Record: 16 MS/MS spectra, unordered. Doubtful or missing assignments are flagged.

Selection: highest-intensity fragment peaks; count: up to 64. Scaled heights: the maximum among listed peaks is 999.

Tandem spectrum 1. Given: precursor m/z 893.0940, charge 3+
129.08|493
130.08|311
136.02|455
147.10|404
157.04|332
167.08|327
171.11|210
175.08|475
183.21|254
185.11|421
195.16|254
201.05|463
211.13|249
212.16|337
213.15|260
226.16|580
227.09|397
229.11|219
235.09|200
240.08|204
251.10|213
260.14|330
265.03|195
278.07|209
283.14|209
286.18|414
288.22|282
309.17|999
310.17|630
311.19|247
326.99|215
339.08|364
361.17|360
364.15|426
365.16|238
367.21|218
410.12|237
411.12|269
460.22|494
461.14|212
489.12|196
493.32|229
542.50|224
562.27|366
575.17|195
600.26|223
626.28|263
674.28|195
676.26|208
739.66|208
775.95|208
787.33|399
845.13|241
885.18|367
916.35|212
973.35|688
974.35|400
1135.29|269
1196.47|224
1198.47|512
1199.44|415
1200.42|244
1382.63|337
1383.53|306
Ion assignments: none made
ID: unidentified

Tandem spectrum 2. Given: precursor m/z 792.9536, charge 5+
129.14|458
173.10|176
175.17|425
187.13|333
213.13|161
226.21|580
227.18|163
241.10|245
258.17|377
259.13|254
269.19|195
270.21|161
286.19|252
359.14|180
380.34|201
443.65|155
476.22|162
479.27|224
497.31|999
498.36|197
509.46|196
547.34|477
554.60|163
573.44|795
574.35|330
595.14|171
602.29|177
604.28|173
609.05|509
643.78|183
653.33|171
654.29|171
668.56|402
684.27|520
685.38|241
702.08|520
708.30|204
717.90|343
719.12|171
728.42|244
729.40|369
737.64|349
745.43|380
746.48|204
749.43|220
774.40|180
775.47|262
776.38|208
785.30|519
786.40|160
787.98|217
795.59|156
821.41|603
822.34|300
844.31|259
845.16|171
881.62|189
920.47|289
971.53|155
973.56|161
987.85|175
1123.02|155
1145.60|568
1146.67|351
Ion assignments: b4-H3PO4 at 497.31, y10(2+) at 573.44, y7 at 821.41, y10 at 1145.60, y6 at 684.27, y13(2+) at 702.08, y11(2+) at 609.05, y5 at 547.34, y1 at 175.17, b11-H3PO4(2+) at 668.56, b13-H3PO4(2+) at 745.43, a2 at 258.17, y10 M+1 at 1146.67, y14(2+) at 737.64, y7 M+1 at 822.34, y8 at 920.47, b2 at 286.19, y6 M+1 at 685.38, y15(2+) at 787.98, b4-H3PO4 M+1 at 498.36, b2-NH3 at 269.19, b10-H3PO4(2+) at 604.28, b4 at 595.14, y4 at 476.22, b16(2+) or b26(3+) at 971.53
ID: ERQT[Phospho]PERPTEEPGPQEEEGETAGEAPQVHHAATER via the M+1 peak, 90%
Modifications: phosphorylation on T4; Formula: C159H248N51O66P; Bond coverage: 13 of 34; Order taken from the database: E1-R2, Q3-T4, P5-E20, G23-E24, P26-Q27, A32-E34

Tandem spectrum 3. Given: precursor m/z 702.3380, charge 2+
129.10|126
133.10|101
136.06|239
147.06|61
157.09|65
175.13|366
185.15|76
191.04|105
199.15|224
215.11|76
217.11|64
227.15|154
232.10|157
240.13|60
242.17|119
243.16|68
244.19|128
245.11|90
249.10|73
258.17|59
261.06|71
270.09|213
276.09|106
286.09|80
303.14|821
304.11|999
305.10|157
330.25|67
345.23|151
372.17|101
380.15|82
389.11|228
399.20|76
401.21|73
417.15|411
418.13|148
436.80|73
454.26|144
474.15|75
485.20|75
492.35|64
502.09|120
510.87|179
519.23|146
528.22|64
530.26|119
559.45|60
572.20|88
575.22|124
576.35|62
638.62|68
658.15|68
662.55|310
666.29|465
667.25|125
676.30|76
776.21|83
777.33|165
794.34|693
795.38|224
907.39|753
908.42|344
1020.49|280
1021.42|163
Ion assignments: y2 at 303.14, y7 at 907.39, y6 at 794.34, y5 at 666.29, y1 at 175.13, y7 M+1 at 908.42, y8 at 1020.49, y6 M+1 at 795.38, y8(2+) at 510.87, y6-NH3 at 777.33, y8 M+1 at 1021.42, y3 at 418.13, y4 at 519.23, y7(2+) at 454.26, y5 M+1 at 667.25, b3-H3PO4 at 286.09, b4-H3PO4 at 399.20, y3-NH3 at 401.21, y1-H2O at 157.09
ID: S[Phospho]CLLLQFTDKR, 99%
Modifications: phosphorylation on S1; Formula: C58H99N16O20PS; Bond coverage: 8 of 10; Order taken from the database: S1-L3

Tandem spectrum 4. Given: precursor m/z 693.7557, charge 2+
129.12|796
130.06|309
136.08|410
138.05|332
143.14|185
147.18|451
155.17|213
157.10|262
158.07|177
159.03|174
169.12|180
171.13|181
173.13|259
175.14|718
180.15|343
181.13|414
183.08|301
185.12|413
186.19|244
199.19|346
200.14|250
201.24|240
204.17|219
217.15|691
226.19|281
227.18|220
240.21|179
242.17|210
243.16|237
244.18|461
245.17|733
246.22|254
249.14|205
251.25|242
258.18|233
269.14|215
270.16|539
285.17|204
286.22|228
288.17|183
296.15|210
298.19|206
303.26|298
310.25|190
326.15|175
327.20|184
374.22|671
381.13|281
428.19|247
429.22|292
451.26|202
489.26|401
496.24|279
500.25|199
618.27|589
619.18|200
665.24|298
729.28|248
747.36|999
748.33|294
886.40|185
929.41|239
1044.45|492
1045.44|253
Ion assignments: y6 at 747.36, b2 at 245.17, y1 at 175.14, a2 at 217.15, y3 at 374.22, y5 at 618.27, y9-H3PO4 at 1044.45, y4 at 489.26, y2 at 303.26, y6 M+1 at 748.33, b4-H3PO4 at 429.22, y1-H2O at 157.10, y9-H3PO4 M+1 at 1045.44, y8-H3PO4 at 929.41, y2-H2O at 285.17, y5 M+1 at 619.18
ID: DEDS[Phospho]LEEDAQR, 99%
Modifications: phosphorylation on S4; Formula: C50H80N15O29P; Bond coverage: 7 of 10; Order taken from the database: D1-E2, D3-L5

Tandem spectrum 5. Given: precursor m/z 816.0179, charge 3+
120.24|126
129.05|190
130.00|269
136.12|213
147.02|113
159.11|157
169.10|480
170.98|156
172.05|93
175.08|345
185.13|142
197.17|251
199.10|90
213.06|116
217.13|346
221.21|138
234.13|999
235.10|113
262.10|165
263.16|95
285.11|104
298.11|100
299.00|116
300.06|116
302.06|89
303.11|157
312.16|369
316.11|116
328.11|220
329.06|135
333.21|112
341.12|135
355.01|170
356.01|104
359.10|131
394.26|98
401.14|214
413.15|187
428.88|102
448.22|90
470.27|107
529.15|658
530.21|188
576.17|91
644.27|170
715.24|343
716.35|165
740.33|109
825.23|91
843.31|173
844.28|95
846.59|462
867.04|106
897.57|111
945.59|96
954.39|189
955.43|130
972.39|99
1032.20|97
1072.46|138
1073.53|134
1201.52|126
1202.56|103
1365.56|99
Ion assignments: a2 at 234.13, y4 at 529.15, y13(2+) at 846.59, y3(2+) at 217.13, y5 at 715.24, y1-NH3 at 130.00, y7-NH3 at 954.39, y4 M+1 at 530.21, y6 at 843.31, y5 M+1 at 716.35, b2 at 262.10, y2 at 303.11, W immonium at 159.11, y8 at 1072.46, b3-H2O at 341.12, b3 at 359.10, y7-NH3 M+1 at 955.43, y9 at 1201.52, y1 at 147.02, y11(2+) at 740.33, y2-H2O at 285.11, y9 M+1 at 1202.56, y6 M+1 at 844.28
ID: NFPVDT[Phospho]PDDYETQQWPERK via the M+1 peak, 85%; or NFPVDT[Phospho]PDDYETQ[Deamidated]QWPERK, 10%; or NFPVDT[Phospho]PDDYETQQ[Deamidated]WPERK, 5%
The 1 Da shift has two readings: isotope or deamidation.
Modifications: phosphorylation on T6; Formula: C105H150N27O39P; Bond coverage: 12 of 18; Order taken from the database: N1-F2, V4-T6, P7-D8, D9-Y10, T12-Q13

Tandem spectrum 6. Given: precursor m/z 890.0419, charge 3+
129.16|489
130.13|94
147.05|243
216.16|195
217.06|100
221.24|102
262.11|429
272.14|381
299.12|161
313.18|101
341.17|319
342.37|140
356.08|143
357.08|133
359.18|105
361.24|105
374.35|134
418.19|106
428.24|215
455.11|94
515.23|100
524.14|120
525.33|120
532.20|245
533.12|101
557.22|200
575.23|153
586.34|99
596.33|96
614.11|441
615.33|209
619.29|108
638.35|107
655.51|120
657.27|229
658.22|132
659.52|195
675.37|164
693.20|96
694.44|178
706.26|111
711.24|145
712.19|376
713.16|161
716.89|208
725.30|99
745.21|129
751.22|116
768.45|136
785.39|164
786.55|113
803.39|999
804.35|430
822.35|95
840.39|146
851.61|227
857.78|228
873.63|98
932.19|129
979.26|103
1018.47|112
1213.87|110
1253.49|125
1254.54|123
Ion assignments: y9 at 803.39, a1 or y1-H2O at 129.16, b6-H3PO4 at 614.11, y9 M+1 at 804.35, y2 at 262.11, b2 at 272.14, b6 at 712.19, b3-H2O at 341.17, y6 at 532.20, y1 at 147.05, b4-H3PO4 at 428.24, y16(2+) at 716.89, b5-H3PO4 at 557.22, y15(2+) at 659.52, y9-H2O at 785.39, b6 M+1 at 713.16, b7-H3PO4 at 711.24, b7-H3PO4(2+) at 356.08, b13-H3PO4 at 1253.49, b13-H3PO4 M+1 at 1254.54, y11 at 1018.47, y8 at 706.26, y7 at 619.29, y4 at 418.19, y3 at 361.24, b3 at 359.18, y22(2+) at 979.26, y6 M+1 at 533.12, y6-NH3 at 515.23
ID: RDSS[Phospho]EGPPGSEGDGGGQSKPSSGGGVDK, 65%; or RDS[Phospho]SEGPPGSEGDGGGQSKPSSGGGVDK, 35%
Positional isomers that this scan does not fully resolve.

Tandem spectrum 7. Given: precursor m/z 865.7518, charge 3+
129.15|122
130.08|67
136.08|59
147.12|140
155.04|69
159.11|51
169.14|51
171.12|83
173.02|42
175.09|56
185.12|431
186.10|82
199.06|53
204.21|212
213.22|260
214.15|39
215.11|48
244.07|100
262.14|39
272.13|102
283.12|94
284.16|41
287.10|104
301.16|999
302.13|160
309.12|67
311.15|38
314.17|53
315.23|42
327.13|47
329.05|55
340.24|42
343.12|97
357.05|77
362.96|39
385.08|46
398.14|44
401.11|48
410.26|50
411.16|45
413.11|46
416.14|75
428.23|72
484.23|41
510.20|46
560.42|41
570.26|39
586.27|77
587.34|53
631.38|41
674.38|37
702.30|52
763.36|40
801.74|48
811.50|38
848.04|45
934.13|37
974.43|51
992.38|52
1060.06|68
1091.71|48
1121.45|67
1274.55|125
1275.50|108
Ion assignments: none made
ID: unknown

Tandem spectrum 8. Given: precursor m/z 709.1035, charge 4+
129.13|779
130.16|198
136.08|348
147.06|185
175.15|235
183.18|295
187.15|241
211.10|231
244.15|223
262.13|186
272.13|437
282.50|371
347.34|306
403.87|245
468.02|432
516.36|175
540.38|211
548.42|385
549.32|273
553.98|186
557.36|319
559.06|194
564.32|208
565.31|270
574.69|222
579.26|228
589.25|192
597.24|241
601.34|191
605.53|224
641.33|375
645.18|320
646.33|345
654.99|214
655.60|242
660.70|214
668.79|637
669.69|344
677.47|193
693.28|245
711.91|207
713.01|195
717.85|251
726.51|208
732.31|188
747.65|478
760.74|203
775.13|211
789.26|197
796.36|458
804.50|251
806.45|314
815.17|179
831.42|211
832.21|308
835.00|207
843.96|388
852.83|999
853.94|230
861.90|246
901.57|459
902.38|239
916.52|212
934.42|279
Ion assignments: y16-H3PO4(2+) or y15(2+) at 901.57, b9(2+) at 468.02, y10(2+) at 646.33, b8 at 806.45, b7(2+) at 347.34, b9 at 934.42, b8(2+) at 403.87, b7 at 693.28, y1 at 175.15, b2-NH3 at 211.10, y2-H3PO4 at 244.15, y11-H3PO4(2+) at 654.99, b9-H2O at 916.52, b6 at 564.32, b10(2+) at 516.36
ID: KVAAGHELQPLAIVDQRPS[Phospho]SRASS[Phospho]R, 20%; or KVAAGHELQPLAIVDQRPS[Phospho]SRAS[Phospho]SR, 20%; or KVAAGHELQPLAIVDQRPSS[Phospho]RASS[Phospho]R, 15%; or KVAAGHELQPLAIVDQRPSS[Phospho]RAS[Phospho]SR, 15%
Positional isomers that this scan does not fully resolve.

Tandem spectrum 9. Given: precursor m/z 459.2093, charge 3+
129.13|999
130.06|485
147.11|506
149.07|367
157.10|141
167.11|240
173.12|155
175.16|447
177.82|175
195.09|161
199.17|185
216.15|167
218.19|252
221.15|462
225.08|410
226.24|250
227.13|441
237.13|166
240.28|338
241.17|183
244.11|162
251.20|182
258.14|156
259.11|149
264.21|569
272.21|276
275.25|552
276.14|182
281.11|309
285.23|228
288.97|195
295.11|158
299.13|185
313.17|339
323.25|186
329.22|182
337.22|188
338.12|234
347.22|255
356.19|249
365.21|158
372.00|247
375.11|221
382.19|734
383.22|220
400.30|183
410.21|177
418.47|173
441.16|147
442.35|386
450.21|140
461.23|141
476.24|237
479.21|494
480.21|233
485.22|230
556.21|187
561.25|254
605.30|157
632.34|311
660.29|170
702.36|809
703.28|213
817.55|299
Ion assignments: y1-H2O at 129.13, y6 at 702.36, b4-H3PO4 at 382.19, y1 at 147.11, b5-H3PO4 at 479.21, b5-H3PO4(2+) at 240.28, y3 at 347.22, y2 at 218.19, y4 at 476.24, b3-H3PO4 at 285.23, y6 M+1 at 703.28, b6-H3PO4(2+) or b5(2+) at 288.97, b7-H3PO4(2+) at 337.22, b2-NH3 at 199.17, y7(2+) at 400.30, b2 at 216.15, b3-H2O at 365.21, y5 at 605.30
ID: SKS[Phospho]PPPPEEEAK, 90%; or S[Phospho]KSPPPPEEEAK, 5%
Positional isomers that this scan does not fully resolve.
Modifications: phosphorylation on S3; Formula: C56H91N14O24P; Bond coverage: 8 of 11; Order taken from the database: S1-K2, S3-P5

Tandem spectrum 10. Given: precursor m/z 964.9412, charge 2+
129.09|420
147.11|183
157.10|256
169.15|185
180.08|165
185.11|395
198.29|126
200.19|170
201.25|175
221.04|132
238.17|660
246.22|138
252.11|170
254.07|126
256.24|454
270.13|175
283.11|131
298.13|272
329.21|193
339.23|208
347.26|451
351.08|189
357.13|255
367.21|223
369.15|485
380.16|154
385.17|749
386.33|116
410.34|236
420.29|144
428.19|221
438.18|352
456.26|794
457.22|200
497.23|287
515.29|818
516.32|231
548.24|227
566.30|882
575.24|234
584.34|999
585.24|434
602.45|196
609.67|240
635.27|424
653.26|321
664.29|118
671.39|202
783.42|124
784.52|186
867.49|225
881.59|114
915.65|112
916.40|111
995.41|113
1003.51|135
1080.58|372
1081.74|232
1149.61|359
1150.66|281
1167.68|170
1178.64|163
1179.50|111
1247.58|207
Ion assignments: b6 at 584.34, b6-H2O at 566.30, y5 at 515.29, b5 at 456.26, b4 at 385.17, b3-H2O at 238.17, b3 at 256.24, y3 at 347.26, b6 M+1 at 585.24, y1-H2O at 129.09, b2 at 185.11, y11-H3PO4 at 1080.58, b12-H3PO4 at 1149.61, b5-H2O at 438.18, b7-H3PO4 at 653.26, b12-H3PO4 M+1 at 1150.66, a2 at 157.10, a4 at 357.13, y11-H3PO4 M+1 at 1081.74, y5 M+1 at 516.32, b4-H2O at 367.21, a5 at 428.19, b12 or y12-H3PO4 at 1247.58, b5 M+1 at 457.22, y3-H2O at 329.21, y1 at 147.11, y11 at 1178.64, y2 at 246.22, y8-H3PO4 at 783.42, y6-H2O or y12-H2O(2+) at 664.29, b4 M+1 at 386.33, y8 at 881.59, y11 M+1 at 1179.50
ID: SPAEAKS[Phospho]PAEAKS[Phospho]PATVK, 98%
Modifications: phosphorylation on S7 and phosphorylation on S13; Formula: C76H131N21O33P2; Bond coverage: 11 of 17; Order taken from the database: S1-P2, P8-E10, A11-S13, P14-A15

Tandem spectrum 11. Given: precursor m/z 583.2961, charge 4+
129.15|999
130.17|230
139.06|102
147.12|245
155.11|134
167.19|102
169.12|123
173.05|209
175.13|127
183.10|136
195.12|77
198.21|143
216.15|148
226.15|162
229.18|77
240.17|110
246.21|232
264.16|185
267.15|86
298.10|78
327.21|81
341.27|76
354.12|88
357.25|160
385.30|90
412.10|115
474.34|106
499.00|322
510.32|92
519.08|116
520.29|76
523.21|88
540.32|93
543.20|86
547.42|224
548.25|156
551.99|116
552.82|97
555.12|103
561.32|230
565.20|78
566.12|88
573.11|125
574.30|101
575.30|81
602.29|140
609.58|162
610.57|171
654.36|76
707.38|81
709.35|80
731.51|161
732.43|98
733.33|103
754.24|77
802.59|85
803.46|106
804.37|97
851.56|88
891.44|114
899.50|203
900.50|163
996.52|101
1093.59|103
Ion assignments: y1-H2O at 129.15, y9(2+) at 499.00, y1 at 147.12, y2 at 246.21, y10(2+) at 547.42, a2 at 173.05, y8 at 899.50, y6 at 731.51, y3-H2O at 357.25, y5 at 602.29, b2-H2O at 183.10, y4 at 474.34, y10 at 1093.59, y9 at 996.52, y6 M+1 at 732.43, y14(2+) or y7 at 802.59, b13-H2O(2+) at 707.38, b7-H2O at 709.35, b3-H2O at 298.10, y2-NH3 at 229.18
ID: EADSKPVSQKS[Phospho]PPPAEKVEVK, 65%; or EADSKPVS[Phospho]QKSPPPAEKVEVK, 30%
Positional isomers that this scan does not fully resolve.

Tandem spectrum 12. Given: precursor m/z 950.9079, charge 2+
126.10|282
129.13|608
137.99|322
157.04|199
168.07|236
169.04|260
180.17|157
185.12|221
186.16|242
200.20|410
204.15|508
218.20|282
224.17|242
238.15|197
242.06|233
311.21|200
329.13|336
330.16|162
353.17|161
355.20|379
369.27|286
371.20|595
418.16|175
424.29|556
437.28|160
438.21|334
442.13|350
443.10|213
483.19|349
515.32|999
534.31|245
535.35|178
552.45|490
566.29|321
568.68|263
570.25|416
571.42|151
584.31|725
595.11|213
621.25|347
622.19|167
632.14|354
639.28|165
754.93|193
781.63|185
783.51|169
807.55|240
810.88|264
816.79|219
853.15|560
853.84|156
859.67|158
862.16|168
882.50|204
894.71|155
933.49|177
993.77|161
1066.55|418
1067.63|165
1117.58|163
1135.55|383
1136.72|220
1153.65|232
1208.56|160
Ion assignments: y5 at 515.32, y6-H3PO4 at 584.31, y1-H2O at 129.13, b4 at 371.20, b5-H2O at 424.29, y11-H3PO4 at 1066.55, b6 at 570.25, y2-H2O at 200.20, b5 at 442.13, y2 at 218.20, b3-H2O at 224.17, b3 at 242.06, b2 at 185.12, a2 at 157.04, y15-H3PO4(2+) at 781.63, y4 at 418.16, y8-H3PO4 at 783.51, b7-H3PO4 at 639.28, b4-H2O at 353.17, b6 M+1 at 571.42
ID: SPGEAKS[Phospho]PGEAKS[Phospho]PAEAK, 98%
Modifications: phosphorylation on S7 and phosphorylation on S13; Formula: C73H123N21O34P2; Bond coverage: 8 of 17; Order taken from the database: S1-P2, S7-S13, A15-E16, A17-K18

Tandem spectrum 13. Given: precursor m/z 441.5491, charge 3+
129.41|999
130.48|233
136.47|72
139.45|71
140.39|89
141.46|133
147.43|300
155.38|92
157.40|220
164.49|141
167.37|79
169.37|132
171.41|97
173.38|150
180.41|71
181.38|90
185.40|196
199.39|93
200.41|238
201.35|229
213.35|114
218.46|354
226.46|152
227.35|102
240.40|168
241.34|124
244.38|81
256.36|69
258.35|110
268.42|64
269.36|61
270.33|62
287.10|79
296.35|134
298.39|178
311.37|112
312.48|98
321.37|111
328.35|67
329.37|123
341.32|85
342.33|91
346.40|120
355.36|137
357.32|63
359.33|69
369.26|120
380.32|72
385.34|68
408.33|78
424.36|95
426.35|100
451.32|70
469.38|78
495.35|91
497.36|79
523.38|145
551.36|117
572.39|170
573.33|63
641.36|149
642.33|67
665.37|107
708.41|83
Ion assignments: y1-H2O at 129.41, y2 at 218.46, y1 at 147.43, y2-H2O at 200.41, a2 at 157.40, b2 at 185.40, y3 at 346.40, y5(2+) at 287.10, b2-H2O at 167.37, b3 at 256.36, b4 at 385.34
ID: SPAEAKS[Phospho]PEKAK, 90%; or S[Phospho]PAEAKSPEKAK, 5%
Positional isomers that this scan does not fully resolve.
Modifications: phosphorylation on S7; Formula: C53H92N15O22P; Bond coverage: 7 of 11; Order taken from the database: S1-P2, A5-S7, P8-E9

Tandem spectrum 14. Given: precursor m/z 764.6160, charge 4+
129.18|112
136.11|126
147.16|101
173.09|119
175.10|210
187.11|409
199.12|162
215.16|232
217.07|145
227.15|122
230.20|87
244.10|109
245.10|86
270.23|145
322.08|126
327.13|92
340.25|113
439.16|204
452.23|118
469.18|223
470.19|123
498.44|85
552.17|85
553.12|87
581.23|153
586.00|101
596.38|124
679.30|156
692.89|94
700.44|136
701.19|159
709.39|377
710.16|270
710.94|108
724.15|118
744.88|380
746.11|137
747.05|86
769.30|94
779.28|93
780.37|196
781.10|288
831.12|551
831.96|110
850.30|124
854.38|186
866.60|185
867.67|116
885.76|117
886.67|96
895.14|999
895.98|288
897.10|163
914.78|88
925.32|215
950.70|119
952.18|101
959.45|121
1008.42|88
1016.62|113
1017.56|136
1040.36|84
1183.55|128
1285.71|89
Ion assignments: none made
ID: unidentified

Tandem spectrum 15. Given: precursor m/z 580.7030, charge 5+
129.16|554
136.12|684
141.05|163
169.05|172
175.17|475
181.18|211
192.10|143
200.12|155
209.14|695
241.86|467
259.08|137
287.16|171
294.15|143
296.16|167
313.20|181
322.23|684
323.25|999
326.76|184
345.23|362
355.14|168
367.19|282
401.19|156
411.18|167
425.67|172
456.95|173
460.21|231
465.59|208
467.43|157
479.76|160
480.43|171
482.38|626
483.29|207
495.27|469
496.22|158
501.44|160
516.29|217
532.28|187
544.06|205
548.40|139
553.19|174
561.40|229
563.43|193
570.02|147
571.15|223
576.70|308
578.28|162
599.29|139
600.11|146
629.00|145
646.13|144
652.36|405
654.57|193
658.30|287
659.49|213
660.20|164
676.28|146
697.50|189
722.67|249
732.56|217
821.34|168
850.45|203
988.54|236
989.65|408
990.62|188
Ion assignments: b2 at 209.14, Y immonium at 136.12, y4 at 482.38, y1 at 175.17, b5 at 495.27, y4(2+) at 241.86, a10 or y18-H2O(2+) at 989.65, y6 at 652.36, y3 at 345.23, y16(3+) at 576.70, b4 at 367.19, precursor-H3PO4(5+) at 561.40, a2 at 181.18, y4 M+1 at 483.29, y8 at 850.45, y6(2+) at 326.76, b3 at 296.16, b5 M+1 at 496.22
ID: AHSAQIAKPIRPGHYPASS[Phospho]PTAVHAVR, 70%; or AHSAQIAKPIRPGHY[Phospho]PASSPTAVHAVR, 20%; or AHSAQIAKPIRPGHYPAS[Phospho]SPTAVHAVR, 5%
Positional isomers that this scan does not fully resolve.

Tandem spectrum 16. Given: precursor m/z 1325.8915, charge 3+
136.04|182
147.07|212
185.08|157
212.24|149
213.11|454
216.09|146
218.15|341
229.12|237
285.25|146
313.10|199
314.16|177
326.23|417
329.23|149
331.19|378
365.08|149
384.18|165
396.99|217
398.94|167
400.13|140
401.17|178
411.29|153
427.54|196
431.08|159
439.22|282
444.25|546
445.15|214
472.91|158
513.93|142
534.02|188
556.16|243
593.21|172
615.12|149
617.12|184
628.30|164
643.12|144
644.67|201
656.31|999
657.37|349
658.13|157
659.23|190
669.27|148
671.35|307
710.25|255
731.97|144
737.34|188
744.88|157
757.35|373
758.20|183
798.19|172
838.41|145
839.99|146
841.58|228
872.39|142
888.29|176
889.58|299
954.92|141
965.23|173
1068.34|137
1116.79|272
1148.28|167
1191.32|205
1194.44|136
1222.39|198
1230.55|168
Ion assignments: none made
ID: unassigned

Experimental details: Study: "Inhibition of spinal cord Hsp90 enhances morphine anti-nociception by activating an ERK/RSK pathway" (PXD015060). The sample was sourced from Mus musculus. Mass spectrometer used: Orbitrap Fusion Lumos. Fragment m/z values are accurate only to about 0.5.